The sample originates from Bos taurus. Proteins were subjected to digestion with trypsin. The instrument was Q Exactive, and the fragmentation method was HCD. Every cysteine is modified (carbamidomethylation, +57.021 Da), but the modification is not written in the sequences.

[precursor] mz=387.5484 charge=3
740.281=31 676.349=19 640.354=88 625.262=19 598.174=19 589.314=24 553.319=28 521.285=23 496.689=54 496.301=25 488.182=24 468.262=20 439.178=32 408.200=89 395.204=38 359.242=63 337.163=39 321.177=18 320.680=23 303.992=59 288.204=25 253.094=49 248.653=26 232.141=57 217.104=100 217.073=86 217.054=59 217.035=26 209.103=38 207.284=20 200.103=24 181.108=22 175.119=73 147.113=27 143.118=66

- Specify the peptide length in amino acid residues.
  A total of 11 residues.

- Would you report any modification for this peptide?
  No, none to report.

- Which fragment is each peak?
    408.200 b4
  640.354 y6
  175.119 y1
  359.242 y3
  337.163 b3
  395.204 internal ISGH
  209.103 b2
  553.319 y5
  248.653 y4++
  288.204 y2
  496.301 y4
  200.103 internal AQ
  320.680 y6++
  521.285 b5
  181.108 a2
  468.262 y9-NH3++

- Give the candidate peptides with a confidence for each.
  {"HAQAISGHALR": 0.99}

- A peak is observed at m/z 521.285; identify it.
  Peak m/z 521.285 -> b5: the first 5 residues (HAQAI), charge 1+.